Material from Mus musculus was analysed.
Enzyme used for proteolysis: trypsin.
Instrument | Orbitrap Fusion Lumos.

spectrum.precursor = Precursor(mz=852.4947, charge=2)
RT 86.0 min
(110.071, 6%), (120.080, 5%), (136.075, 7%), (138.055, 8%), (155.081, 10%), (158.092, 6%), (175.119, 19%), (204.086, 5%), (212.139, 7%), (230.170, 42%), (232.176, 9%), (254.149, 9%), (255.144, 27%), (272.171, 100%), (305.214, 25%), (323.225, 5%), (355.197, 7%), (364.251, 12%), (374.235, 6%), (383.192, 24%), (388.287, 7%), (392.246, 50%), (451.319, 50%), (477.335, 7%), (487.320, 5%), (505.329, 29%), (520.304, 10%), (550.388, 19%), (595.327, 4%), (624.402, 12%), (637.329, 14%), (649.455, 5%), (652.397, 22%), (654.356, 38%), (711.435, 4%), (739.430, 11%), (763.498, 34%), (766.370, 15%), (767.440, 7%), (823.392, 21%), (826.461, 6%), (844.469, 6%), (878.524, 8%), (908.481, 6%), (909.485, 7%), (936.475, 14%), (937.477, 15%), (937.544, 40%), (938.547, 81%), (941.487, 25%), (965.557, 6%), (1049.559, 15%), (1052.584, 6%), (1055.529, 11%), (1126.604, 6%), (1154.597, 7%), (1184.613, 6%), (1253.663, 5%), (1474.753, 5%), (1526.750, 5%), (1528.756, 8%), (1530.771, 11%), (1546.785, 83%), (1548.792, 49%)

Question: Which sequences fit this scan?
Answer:
- (+304.21)-SLFSSN(+0.98)GGVVK(+304.21) | very high, 99%

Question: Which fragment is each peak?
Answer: 451.319 [y1+ +K(+304.21)], 550.388 [y2+ +V], 649.455 [y3+ +V], 763.498 [y5+ +GG], 878.524 [y6+ +N(+0.98)], 965.557 [y7+ +S], 1052.584 [y8+ +S], 392.246 [b1+ +(+304.21)-S], 505.329 [b2+ +L], 652.397 [b3+ +F], 739.430 [b4+ +S], 826.461 [b5+ +S], 941.487 [b6+ +N(+0.98)], 1055.529 [b8+ +GG], 1154.597 [b9+ +V], 1253.663 [b10+ +V], 487.320 [b2-H2O+], 364.251 [a1+], 477.335 [a2+], 624.402 [a3+], 711.435 [a4+], 1126.604 [a9+], 120.080 [F immonium], 305.214 [cleaved tag]

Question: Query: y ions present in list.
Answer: y1, y2, y3, y5, y6, y7 and y8.